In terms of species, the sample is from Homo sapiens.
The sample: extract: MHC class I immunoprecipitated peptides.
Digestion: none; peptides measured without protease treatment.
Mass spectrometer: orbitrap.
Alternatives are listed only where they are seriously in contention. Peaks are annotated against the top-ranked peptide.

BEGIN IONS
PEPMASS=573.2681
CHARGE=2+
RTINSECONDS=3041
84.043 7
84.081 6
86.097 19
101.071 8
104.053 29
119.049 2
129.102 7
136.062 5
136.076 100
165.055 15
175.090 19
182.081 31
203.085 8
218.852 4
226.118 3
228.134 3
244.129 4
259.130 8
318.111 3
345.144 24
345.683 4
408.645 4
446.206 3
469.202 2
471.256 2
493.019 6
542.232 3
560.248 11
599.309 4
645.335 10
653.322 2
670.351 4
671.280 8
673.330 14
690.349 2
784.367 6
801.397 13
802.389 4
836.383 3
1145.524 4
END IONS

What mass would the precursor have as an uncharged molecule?
With 1.00728 as the proton mass, (m/z − 1.00728) × 2 = 1144.522 Da.

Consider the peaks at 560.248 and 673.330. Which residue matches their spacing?
It works out to 113.082, which fits leucine or isoleucine (L/I) (residue mass 113.084).

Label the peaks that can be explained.
136.076: Imm-Y, 182.081: y1, 104.053: Imm-M, 345.144: y2, 86.097: Imm-L/I, 175.090: a2, 673.330: b6, 801.397: b7, 560.248: b5, 645.335: a6, 101.071: Imm-Q, 203.085: b2, 84.043: Imm-Q-NH3, 784.367: b7-NH3, 84.081: Imm-K-NH3, 1145.524: parent, 244.129: DK internal, 446.206: b4, 318.111: b3, 228.134: NI internal, 542.232: b5-H2O, 471.256: DKNI internal

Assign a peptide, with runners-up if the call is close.
MADKNIQYY
Reliability: 99%

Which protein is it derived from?
Sorting nexin-30 (SNX30, Q5VWJ9), residues 408 to 416.